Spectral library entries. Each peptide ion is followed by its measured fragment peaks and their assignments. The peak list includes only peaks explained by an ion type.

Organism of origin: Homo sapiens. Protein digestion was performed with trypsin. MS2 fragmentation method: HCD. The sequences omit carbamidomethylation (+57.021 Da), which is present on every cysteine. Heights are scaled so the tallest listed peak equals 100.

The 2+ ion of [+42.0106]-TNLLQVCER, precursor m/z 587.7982
101.070	5	imm Q
102.054	5	imm E
116.070	17	a1+
175.117	14	y1+
230.112	6	a2+
240.096	30	b2-H2O+
241.081	8	b2-NH3+
242.149	4	LQ internal
258.107	75	b2+
304.161	7	y2+
353.178	11	b3-H2O+
371.190	27	b3+
464.189	20	y3+
563.256	44	y4+
674.287	17	y5-NH3+
691.315	100	y5+
804.398	89	y6+
917.482	44	y7+
1031.524	10	y8+
Certainty: high, 99%

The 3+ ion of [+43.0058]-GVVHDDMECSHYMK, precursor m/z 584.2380
102.055	56	imm E
104.053	45	imm M
110.071	99	imm H
129.102	95	y1-H2O+
130.086	60	y1-NH3+
133.043	45	imm C(cam)
136.076	80	imm Y
147.113	98	y1+
172.108	16	a2+
200.103	80	b2+
237.135	22	VH internal
253.092	19	HD internal
261.089	13	ME internal
278.153	26	y2+
368.122	14	HDD internal
413.172	19	y6++
441.216	27	y3+
484.849	35	y11+++
517.872	32	y12+++
543.216	14	y8++
578.564	21	precursor-NH3+++
655.747	22	b11++
658.236	21	y10++
665.306	33	y5+
666.282	54	b6+
726.769	100	y11++
737.273	17	b12++
776.298	31	y12++
797.321	19	b7+
825.332	44	y6+
926.364	15	b8+
954.382	19	y7+
Certainty: high, 99%